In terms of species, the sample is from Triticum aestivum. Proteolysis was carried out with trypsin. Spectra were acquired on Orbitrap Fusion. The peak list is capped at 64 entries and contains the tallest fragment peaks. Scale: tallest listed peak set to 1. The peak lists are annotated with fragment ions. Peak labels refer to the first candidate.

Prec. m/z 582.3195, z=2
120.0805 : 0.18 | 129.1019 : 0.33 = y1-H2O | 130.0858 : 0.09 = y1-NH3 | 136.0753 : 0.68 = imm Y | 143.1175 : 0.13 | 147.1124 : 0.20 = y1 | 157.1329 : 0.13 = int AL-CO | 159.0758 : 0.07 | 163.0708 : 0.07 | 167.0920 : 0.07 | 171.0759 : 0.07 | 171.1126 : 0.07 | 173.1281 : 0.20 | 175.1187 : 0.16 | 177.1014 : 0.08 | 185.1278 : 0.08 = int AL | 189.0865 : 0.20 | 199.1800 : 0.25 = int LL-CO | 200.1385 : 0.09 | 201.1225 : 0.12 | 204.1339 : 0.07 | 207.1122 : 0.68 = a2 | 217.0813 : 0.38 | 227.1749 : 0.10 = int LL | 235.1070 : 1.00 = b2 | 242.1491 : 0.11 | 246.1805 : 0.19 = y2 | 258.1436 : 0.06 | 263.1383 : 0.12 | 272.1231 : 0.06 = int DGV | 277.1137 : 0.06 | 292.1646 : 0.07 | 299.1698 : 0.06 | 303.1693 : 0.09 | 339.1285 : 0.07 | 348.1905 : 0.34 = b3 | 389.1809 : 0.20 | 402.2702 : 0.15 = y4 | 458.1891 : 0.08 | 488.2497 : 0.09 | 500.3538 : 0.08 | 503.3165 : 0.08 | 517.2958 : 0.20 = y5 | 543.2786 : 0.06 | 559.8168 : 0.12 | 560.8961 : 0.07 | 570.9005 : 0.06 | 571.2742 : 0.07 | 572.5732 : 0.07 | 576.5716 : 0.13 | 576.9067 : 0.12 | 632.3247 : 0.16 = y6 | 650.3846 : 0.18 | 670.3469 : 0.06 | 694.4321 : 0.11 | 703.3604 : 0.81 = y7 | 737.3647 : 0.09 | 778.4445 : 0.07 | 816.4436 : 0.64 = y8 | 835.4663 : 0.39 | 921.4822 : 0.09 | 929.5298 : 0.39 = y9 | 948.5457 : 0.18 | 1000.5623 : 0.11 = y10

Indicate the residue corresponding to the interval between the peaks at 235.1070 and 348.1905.
The residue mass of leucine or isoleucine (L/I) is 113.0841, which matches the gap of 113.0835.

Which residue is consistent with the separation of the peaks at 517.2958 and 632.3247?
The gap amounts to 115.0289; the matching residue is aspartate (D) at residue mass 115.0269.

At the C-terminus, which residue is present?
K (lysine).

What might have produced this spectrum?
YALLADDGVVK (0.99)

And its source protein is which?
Glutaredoxin-dependent peroxiredoxin (LOC123166769, A0A3B6TIG0), residues 198 to 208 (other genes whose proteins hold it: 6).

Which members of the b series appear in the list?
b2 and b3.

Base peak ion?
m/z 235.1070 is labelled b2, which refers to the first 2 residues (YA), charge 1+.